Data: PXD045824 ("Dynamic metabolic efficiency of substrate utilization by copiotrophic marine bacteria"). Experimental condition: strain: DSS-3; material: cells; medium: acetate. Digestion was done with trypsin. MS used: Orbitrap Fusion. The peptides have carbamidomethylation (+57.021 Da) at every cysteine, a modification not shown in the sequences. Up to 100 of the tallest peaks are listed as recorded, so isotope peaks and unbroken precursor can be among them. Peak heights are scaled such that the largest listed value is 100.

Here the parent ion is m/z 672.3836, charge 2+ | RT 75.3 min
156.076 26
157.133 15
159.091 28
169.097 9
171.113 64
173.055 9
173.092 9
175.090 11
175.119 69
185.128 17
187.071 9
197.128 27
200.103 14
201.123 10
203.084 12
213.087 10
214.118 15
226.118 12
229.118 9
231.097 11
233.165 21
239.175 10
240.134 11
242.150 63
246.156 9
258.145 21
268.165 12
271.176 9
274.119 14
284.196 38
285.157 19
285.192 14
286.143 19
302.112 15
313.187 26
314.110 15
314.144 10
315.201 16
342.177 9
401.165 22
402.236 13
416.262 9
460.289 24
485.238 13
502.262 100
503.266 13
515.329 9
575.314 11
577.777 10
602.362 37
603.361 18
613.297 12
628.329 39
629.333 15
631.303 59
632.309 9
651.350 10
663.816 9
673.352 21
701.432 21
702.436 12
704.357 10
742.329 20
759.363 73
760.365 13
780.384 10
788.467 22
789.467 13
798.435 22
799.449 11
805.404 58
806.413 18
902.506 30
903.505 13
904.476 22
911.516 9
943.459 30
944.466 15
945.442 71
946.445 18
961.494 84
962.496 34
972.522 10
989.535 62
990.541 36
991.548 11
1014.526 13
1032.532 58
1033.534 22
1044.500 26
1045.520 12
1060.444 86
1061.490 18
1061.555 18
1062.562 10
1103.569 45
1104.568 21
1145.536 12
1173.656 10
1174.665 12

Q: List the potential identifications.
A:
#1 VALASNSVSVQLR [0.99]

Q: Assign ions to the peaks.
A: b2 (171.113), y1 (175.119), y2-NH3 (271.176), b3 (284.196), y3 (416.262), y4 (515.329), y5 (602.362), y5 13C (603.361), y6 (701.432), y6 13C (702.436), y7 (788.467), y7 13C (789.467), y8 (902.506), y8 13C (903.505), y9 (989.535), y9 13C (990.541), y9 13C2 (991.548), y11 (1173.656), y11 13C (1174.665)
Further peaks fit a co-eluting peptide: MATELGLPESPAK, charge 2, m/z 672.35; its peaks: b2 (203.084), y3 (315.201), y4 (402.236), y6 (628.329), y8 (798.435), y9 (911.516)